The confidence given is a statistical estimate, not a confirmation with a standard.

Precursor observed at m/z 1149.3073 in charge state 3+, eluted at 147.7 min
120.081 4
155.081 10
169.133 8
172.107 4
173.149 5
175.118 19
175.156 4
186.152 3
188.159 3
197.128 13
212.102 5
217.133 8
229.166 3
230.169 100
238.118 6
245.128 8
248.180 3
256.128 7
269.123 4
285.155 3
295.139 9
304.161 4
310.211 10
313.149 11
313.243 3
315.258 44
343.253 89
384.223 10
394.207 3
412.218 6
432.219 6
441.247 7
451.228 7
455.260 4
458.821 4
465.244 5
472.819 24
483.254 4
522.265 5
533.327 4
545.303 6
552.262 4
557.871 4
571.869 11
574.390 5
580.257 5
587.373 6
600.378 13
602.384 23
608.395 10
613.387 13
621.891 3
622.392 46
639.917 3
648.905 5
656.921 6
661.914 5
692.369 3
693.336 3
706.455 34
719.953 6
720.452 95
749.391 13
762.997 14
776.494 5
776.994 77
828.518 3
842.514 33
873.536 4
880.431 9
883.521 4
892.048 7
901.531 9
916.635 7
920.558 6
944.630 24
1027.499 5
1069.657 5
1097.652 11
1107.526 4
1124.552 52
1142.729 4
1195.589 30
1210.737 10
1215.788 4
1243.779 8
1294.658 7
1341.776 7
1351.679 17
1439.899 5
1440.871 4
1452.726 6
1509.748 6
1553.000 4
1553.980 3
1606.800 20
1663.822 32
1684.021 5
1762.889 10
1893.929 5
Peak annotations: 175.118 = y1 +R; 304.161 = y2 +E; 432.219 = y3 +Q; 545.303 = y4 +I; 692.369 = y5 +F; 749.391 = y6 +G; 880.431 = y7 +M; 1027.499 = y8 +F; 1124.552 = y9 +P; 1195.589 = y10 +A; 1294.658 = y11 +V; 1351.679 = y12 +G; 1452.726 = y13 +T; 1509.748 = y14 +G; 1606.800 = y15 +P; 1663.822 = y16 +G; 1762.889 = y17 +V; 1893.929 = y18 +M; 343.253 = b1 +[TMT6plex]-L; 587.373 = b3 +PF; 944.630 = b4 +K[TMT6plex]; 472.819 = b4++; 1142.729 = b6 +PT; 571.869 = b6++; 1243.779 = b7 +T; 622.392 = b7++; 1439.899 = b9 +PV; 720.452 = b9++; 776.994 = b10++ +I; 1684.021 = b11 +M; 842.514 = b11++; 892.048 = b12++ +V; 920.558 = b13++ +G; 1107.526 = y9-NH3; 613.387 = b7-H2O++; 661.914 = b8-H2O++; 315.258 = a1; 916.635 = a4; 1215.788 = a7; 155.081 = int(GP); 169.133 = int(PV-CO); 197.128 = int(PV); 212.102 = int(GPG); 217.133 = int(PF-CO); 238.118 = int(PGT-H2O); 245.128 = int(PF); 256.128 = int(PGT); 310.211 = int(PVI); 313.149 = int(GPGT); 412.218 = int(PGTGV); 483.254 = int(PGTGVA); 580.257 = int(PFMGF); 602.384 = int(PFK[TMT6plex]); 693.336 = int(PFMGFI); 901.531 = int(PFK[TMT6plex]PTT); 120.081 = immonium F; 230.169 = whole tag
Call: [TMT6plex]-LPFK[TMT6plex]PTTPVIMVGPGTGVAPFMGFIQER
Confidence in the match: 0.99
Modifications: a TMT 6/10/11-plex tag on the N-terminus and a TMT 6/10/11-plex tag on K4 | Elemental formula: C156[13C]8H259N35[15N]2O39S2 | Precursor neutral mass: 3444.900 Da | Order not fixed by the main ion series: P2-F3, P5-T6, P8-V9

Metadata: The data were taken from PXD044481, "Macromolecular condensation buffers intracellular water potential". Organism of origin: Mus musculus. Sample details: material: primary lung fibroblasts; tmt channels: control, hypoosmotic, hyperosmotic, low temperature, high temperature (duplicates) mixed in one run. Cleaved with trypsin. The mass spectrometer used was Q Exactive, with HCD as the fragmentation method.